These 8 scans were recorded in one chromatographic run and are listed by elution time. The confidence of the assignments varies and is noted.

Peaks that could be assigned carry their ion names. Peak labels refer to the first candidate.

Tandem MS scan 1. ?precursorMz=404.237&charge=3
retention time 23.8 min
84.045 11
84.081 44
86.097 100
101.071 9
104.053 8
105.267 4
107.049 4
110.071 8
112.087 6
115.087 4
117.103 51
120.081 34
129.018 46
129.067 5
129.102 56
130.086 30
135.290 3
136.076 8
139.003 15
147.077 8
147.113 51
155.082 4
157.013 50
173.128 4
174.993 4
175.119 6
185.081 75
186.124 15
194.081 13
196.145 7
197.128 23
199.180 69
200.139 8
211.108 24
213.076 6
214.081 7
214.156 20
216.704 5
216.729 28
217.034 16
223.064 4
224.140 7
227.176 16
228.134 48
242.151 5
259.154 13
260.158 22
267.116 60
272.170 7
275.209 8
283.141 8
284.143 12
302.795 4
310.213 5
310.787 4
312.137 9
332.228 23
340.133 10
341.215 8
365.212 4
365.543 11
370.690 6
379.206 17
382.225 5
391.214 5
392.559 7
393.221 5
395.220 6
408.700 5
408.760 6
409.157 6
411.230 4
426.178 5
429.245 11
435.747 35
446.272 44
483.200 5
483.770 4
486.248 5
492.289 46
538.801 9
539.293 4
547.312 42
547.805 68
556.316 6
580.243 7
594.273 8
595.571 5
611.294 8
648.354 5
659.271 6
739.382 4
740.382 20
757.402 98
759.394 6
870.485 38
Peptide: not identified

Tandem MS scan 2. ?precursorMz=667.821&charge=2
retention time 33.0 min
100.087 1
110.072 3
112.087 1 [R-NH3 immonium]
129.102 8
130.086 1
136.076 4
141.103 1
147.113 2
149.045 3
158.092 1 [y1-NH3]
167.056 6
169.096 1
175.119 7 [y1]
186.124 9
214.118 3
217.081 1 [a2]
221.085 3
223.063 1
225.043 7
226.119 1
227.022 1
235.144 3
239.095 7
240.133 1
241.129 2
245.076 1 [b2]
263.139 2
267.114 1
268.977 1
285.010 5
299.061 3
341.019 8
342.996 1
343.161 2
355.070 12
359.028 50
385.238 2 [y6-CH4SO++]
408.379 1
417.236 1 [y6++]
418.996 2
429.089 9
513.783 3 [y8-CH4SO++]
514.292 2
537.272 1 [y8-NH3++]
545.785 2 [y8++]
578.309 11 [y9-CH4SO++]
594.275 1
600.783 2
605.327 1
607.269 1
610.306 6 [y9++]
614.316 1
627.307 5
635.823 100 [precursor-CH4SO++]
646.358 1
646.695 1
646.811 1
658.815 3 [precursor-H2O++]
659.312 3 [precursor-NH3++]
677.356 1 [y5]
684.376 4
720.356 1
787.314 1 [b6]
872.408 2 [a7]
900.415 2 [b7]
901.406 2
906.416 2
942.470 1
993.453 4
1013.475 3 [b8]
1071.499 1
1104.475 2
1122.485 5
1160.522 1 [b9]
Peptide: DEQEREILM(+15.99)R (0.90)
Cleavages seen: 8 of 9; Order not fixed by the main ion series: Q3-E4

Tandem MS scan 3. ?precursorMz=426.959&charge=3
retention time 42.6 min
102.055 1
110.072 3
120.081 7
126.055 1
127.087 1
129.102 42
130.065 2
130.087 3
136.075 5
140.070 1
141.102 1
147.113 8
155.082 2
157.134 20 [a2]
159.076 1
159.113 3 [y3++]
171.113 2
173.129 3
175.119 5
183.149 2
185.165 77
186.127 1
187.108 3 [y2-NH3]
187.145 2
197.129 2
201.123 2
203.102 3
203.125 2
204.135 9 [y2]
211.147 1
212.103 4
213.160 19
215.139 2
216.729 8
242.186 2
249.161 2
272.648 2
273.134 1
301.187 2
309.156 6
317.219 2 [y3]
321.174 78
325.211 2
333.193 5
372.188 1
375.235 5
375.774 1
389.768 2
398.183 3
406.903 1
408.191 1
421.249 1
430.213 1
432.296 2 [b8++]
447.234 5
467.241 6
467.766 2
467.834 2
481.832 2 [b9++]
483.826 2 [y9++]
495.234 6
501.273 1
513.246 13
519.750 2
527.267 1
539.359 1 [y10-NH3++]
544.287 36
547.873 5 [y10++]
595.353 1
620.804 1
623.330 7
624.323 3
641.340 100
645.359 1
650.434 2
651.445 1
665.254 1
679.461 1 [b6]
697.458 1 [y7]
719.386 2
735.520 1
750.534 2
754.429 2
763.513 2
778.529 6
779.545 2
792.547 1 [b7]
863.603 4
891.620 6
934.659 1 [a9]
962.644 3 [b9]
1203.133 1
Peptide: AIKLRPIAVIKG (0.90)
Cleavages seen: 8 of 11; Order not fixed by the main ion series: A1-I2, L4-R5, K11-G12
Apparently also in the isolation window: VLPPNWK (2+, m/z 427.25): y1 147.113, b2 213.160, y2 333.193, y3 447.234, y4 544.287, y5 641.340, y6 754.429

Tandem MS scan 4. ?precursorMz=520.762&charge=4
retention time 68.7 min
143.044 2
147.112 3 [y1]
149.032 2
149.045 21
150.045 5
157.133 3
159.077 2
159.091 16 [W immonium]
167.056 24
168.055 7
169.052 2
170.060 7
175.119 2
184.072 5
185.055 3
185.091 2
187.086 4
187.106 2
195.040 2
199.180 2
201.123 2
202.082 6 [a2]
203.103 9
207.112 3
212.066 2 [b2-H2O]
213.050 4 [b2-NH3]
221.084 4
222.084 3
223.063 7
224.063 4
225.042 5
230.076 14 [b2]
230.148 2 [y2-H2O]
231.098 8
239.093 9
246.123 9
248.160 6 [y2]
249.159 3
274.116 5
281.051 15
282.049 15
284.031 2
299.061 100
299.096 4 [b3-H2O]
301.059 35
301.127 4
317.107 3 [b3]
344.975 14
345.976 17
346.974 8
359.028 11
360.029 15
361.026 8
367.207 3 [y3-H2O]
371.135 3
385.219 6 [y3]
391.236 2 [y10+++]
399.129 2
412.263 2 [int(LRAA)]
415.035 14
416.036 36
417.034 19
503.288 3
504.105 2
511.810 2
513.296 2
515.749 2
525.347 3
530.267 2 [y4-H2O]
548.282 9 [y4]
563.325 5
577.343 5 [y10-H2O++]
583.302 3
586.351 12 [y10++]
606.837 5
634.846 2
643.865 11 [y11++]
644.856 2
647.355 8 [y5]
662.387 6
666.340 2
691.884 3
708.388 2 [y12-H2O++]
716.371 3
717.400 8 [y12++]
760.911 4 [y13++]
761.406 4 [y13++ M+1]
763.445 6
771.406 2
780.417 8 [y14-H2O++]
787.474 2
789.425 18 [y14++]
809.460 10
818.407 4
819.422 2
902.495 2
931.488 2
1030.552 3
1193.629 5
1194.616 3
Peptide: NDSWGSFDLRAAIVYHTK (0.99)
Cleavages seen: 12 of 17; Order not fixed by the main ion series: N1-D2, L9-I13

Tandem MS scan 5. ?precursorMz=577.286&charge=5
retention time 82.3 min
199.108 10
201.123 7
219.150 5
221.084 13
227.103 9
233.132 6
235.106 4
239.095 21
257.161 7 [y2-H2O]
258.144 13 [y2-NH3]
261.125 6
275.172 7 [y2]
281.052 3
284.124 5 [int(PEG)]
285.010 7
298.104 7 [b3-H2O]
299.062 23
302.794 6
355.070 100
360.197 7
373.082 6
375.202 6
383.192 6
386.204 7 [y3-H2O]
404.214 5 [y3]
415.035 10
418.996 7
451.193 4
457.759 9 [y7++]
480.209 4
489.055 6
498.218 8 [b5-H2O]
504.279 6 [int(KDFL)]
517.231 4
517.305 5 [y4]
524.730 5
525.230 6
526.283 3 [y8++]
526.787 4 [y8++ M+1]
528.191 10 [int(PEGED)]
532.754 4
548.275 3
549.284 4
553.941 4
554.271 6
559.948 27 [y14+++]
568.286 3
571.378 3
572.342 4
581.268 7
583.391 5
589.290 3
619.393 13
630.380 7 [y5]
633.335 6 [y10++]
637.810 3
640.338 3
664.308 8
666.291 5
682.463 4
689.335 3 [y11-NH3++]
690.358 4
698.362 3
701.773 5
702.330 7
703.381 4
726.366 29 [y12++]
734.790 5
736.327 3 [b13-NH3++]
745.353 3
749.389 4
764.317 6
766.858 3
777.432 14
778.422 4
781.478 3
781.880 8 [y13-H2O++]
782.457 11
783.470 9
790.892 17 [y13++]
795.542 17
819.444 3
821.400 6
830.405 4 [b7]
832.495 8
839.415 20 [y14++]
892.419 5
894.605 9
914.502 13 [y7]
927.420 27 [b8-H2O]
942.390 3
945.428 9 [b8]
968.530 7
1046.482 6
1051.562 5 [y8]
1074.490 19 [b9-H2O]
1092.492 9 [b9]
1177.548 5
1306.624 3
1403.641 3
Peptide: EADLSWKDFLPEGEDVHHFLLEQK (0.99)
Cleavages seen: 13 of 23; Order not fixed by the main ion series: E1-K7, G13-E14, D15-V16, H18-F19, Q23-K24

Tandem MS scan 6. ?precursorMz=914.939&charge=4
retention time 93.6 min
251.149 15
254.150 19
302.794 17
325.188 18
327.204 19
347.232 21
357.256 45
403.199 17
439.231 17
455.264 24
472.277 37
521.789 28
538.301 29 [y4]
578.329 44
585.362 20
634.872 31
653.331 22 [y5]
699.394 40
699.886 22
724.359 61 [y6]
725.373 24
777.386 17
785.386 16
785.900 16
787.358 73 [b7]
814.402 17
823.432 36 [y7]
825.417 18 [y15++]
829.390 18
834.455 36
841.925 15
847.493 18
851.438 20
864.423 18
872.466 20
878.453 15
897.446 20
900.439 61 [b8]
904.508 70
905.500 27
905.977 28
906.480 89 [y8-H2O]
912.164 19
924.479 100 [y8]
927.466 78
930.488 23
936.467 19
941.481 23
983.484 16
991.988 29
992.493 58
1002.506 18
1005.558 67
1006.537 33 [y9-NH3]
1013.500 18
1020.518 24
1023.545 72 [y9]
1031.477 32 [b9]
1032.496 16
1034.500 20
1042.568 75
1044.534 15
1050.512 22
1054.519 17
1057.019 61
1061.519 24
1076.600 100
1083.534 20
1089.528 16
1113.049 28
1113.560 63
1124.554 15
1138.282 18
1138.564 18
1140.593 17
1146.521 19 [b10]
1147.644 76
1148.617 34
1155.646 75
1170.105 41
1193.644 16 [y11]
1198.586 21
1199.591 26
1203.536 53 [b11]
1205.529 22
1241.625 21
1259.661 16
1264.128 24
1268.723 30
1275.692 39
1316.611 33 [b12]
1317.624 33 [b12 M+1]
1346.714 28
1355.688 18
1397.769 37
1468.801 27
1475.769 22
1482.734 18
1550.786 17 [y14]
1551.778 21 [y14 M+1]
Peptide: RTDEDAVLMDGLTESDTASVNENGLVTVADYISR (0.90)
Cleavages seen: 15 of 33; Order not fixed by the main ion series: R1-V7, T13-S19, N21-N23, G24-L25, Y31-R34
Apparently also in the isolation window: GIIRPGTAFELLEAQAATGYVIDPIK (3+, m/z 915.17): y4 472.277, y5 585.362, y7 847.493, y8 904.508, y9 1005.558, b10 1042.568, y10 1076.600, b11 1155.646, y12 1275.692, y14 1475.769

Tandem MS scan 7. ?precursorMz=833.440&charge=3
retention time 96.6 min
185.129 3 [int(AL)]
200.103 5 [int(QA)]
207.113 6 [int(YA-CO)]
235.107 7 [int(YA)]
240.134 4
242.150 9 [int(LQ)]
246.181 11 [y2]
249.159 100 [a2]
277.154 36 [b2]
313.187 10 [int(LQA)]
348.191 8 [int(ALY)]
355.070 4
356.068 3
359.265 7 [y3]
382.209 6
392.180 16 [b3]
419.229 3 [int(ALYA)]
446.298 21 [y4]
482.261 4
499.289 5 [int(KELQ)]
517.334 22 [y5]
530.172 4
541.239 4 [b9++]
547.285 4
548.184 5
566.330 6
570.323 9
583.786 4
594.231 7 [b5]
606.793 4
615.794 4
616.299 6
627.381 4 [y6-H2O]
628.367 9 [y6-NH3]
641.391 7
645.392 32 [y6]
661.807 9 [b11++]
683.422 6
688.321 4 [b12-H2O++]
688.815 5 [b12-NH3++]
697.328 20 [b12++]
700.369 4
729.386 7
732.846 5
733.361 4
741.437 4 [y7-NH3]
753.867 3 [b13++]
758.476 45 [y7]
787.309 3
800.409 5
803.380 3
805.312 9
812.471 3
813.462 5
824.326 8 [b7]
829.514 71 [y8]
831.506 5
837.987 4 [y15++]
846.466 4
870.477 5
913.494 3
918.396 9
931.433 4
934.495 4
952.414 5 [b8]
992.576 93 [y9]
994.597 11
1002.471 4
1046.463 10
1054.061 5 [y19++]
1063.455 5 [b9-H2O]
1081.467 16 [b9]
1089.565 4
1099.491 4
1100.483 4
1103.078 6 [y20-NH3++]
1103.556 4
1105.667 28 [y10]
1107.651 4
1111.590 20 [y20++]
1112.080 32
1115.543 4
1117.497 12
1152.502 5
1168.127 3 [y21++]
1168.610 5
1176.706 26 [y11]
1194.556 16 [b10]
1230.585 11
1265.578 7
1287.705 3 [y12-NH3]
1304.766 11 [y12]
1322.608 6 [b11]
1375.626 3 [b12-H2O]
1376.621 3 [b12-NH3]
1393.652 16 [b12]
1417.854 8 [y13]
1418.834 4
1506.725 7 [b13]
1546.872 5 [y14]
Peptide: YLDSDTEKELQALYALQASIVK (0.99)
Cleavages seen: 18 of 21; Order not fixed by the main ion series: S4-D5, T6-E7, V21-K22

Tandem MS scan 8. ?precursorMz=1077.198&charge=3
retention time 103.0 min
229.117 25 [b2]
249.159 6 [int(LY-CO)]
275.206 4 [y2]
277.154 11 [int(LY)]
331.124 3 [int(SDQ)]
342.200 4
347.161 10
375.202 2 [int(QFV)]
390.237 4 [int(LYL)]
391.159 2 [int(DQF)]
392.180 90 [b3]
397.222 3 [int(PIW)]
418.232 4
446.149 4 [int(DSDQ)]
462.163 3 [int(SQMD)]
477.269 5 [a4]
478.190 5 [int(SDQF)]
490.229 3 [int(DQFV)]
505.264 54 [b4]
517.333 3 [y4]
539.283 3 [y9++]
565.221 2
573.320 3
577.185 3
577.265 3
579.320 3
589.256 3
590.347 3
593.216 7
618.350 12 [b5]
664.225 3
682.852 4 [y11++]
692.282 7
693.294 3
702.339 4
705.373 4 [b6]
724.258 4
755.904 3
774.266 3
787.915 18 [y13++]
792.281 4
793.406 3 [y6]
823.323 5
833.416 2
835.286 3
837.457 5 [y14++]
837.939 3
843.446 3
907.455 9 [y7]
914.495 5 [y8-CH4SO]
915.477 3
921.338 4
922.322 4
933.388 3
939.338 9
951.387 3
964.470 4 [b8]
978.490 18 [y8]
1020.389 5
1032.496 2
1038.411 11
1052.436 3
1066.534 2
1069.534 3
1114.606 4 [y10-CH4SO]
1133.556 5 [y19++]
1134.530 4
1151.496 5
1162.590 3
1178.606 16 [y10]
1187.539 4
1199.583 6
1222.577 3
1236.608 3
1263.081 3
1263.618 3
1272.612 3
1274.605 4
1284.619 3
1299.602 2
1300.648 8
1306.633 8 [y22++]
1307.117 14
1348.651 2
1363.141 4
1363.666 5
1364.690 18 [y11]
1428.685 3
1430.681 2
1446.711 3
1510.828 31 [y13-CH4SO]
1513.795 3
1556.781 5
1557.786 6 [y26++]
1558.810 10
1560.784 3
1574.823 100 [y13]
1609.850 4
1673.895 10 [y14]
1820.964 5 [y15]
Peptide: DLYLISQMDSDQFVPIWTVANM(+15.99)EEIKK (0.99)
Cleavages seen: 18 of 26; Order not fixed by the main ion series: Q7-M8, D9-Q12, P15-I16, M22-E23, E24-I25

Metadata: Species: Mus musculus. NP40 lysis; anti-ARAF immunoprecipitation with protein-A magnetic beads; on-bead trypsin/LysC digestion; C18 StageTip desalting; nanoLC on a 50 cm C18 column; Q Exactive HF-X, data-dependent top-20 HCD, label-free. Sample conditions: strain: NRAS-mutated mouse melanoma cells; material: cultured melanoma cells; medium: HAM F-12 with 10% fetal bovine serum; extract: anti-ARAF immunoprecipitation, on-bead tryptic digest. The enzyme used for digestion was trypsin. Setup: Q Exactive HF-X, HCD.